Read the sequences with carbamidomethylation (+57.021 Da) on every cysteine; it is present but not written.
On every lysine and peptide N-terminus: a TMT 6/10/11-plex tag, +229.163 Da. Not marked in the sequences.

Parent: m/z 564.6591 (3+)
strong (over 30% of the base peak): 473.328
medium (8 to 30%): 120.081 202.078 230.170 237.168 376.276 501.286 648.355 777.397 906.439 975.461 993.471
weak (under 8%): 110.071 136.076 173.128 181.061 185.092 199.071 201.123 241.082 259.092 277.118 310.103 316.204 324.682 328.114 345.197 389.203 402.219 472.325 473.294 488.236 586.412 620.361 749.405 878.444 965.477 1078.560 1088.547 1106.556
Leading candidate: DGVFEESLLPK
Assignment confidence: 0.99
Modified residues: only the fixed ones
Precursor error: +0.4 ppm
Matched intensity: 90%
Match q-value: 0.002
Observed mass: 1690.955 Da
Labelled peaks: 120.081 imm F | 173.128 SL-28 internal | 201.123 SL internal | 230.170 tag ion | 237.168 y2^2+ | 241.082 EE-18 internal | 259.092 EE internal | 277.118 FE internal | 345.197 b1 | 376.276 y1 | 402.219 b2 | 473.294 a3 | 473.328 y2 | 501.286 b3 | 586.412 y3 | 620.361 a4 | 648.355 b4 | 749.405 a5 | 777.397 b5 | 878.444 a6 | 906.439 b6 | 965.477 a7 | 975.461 b7-18 | 993.471 b7 | 1078.560 a8 | 1088.547 b8-18 | 1106.556 b8

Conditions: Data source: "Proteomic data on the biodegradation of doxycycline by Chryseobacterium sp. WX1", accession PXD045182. The biological source of the sample is Chryseobacterium sp. P567. A doxycycline-degrading bacterium, Chryseobacterium sp. WX1, was studied to understand the molecular basis of doxycycline degradation. Cells were grown in triplicate in degradation medium with or without doxycycline (50 mg/L) for 24 h, and proteomes were compared by TMT-labelled quantitative proteomics, with the pooled TMT sample fractionated into 14 runs. Experimental condition: strain: WX1; material: cells; time: 24 h; medium: doxycycline degradation medium. Protease for the digest: trypsin. Tandem mass spectra were obtained on Orbitrap Exploris 480 by means of HCD fragmentation.